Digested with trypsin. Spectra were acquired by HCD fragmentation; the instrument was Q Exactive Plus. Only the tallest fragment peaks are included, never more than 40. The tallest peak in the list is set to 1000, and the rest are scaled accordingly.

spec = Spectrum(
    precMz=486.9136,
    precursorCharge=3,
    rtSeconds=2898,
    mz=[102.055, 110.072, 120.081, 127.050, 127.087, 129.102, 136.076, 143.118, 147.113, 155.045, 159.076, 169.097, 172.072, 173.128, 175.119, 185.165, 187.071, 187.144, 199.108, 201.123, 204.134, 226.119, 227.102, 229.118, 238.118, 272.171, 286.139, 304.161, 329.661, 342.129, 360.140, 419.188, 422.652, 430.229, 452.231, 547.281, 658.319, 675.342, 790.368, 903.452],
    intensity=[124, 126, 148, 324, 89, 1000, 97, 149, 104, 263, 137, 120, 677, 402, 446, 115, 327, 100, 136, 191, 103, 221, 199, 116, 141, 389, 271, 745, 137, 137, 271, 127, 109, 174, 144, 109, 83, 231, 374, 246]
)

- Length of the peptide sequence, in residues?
  13 residues long.

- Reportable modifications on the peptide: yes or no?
  No modification to report.

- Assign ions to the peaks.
  immonium E at 102.055 | b2-NH3 at 155.045 | b2 at 172.072 | y1 at 175.119 | internal VGE at 286.139 | y2 at 304.161 | y5-NH3^2+ at 329.661 | y3 at 419.188 | y7^2+ at 452.231 | y4 at 547.281 | y5-NH3 at 658.319 | y5 at 675.342 | y6 at 790.368 | y7 at 903.452

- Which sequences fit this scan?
  GNVGEVLDQKDER
Est. probability: 90%
Other contenders: nothing close

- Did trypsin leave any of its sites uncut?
  1: after K10.

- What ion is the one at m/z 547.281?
  You are looking at y4 at m/z 547.281, which corresponds to the last 4 residues (KDER), charge 1+.